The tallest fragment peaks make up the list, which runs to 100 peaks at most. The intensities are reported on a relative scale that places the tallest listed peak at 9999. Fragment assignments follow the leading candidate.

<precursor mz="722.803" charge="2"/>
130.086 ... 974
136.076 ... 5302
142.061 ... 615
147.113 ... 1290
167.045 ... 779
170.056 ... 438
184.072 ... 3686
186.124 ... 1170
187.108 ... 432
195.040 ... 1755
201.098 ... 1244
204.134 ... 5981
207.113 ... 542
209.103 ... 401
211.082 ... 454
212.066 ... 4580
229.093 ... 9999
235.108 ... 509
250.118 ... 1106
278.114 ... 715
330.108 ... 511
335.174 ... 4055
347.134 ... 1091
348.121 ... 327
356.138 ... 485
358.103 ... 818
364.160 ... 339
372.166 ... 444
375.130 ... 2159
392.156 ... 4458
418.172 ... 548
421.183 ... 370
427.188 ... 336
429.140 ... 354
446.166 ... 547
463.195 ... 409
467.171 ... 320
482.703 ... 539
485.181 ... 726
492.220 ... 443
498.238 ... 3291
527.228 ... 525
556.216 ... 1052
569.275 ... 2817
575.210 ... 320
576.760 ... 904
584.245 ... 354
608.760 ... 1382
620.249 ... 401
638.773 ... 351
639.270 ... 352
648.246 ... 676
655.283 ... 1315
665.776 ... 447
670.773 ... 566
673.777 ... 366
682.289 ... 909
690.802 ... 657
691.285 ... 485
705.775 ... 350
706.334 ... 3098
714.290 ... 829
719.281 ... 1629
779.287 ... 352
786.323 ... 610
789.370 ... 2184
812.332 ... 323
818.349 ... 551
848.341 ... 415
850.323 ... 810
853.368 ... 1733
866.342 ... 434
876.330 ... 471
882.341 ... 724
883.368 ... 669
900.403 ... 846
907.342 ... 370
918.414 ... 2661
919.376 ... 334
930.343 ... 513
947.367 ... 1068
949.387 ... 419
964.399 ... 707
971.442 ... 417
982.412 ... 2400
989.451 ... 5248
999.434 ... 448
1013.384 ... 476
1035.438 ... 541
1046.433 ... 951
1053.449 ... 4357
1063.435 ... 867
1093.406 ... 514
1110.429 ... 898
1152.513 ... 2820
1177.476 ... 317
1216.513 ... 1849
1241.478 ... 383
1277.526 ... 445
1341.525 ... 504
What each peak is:
mz,ion
147.113,y1
204.134,y2
335.174,y3
498.238,y4
569.275,y5
706.334,y6
853.368,y7
427.188,y7^2
982.412,y8
1053.449,y9
527.228,y9^2
1216.513,y10
608.760,y10^2
665.776,y11^2
229.093,b2
392.156,b3
463.195,b4
876.330,b7
947.367,b8
1110.429,b9
1241.478,b10
130.086,y1-NH3
186.124,y2-H2O
187.108,y2-NH3
789.370,y7-CH4SO
918.414,y8-CH4SO
964.399,y8-H2O
482.703,y8-H2O^2
989.451,y9-CH4SO
1035.438,y9-H2O
1152.513,y10-CH4SO
576.760,y10-CH4SO^2
211.082,b2-H2O
212.066,b2-NH3
375.130,b3-NH3
446.166,b4-NH3
575.210,b5-NH3
812.332,b7-CH4SO
883.368,b8-CH4SO
930.343,b8-NH3
1046.433,b9-CH4SO
1093.406,b9-NH3
1177.476,b10-CH4SO
201.098,a2
364.160,a3
848.341,a7
919.376,a8
690.802,precursor-CH4SO^2
714.290,precursor-NH3^2
207.113,YA-CO internal
209.103,HA internal
235.108,YA internal
250.118,NY-CO internal
278.114,NY internal
348.121,AEM[Oxidation] internal
356.138,M[Oxidation]HA internal
372.166,HAY internal
485.181,AEM[Oxidation]H internal
136.076,imm(Y)
Proposed peptide: NNYAEM[Oxidation]HAYMGK, probability 99%
Explained intensity: 77%
Bond coverage: 11 of 11
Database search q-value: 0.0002
Species: Mus musculus
Observed mass: 1443.591 Da
Order not fixed by the main ion series: none

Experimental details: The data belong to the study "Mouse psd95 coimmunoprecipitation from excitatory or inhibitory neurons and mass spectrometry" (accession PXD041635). Taxon: Mus musculus. The sample: genotype: PSD95-GFP knock-in, Cre in CaMKII excitatory neurons; neuron type: excitatory; extract: GFP nanobody pull-down of PSD95 complexes. Proteins were proteolysed with trypsin. Instrument used: LTQ. Fragmentation used: HCD.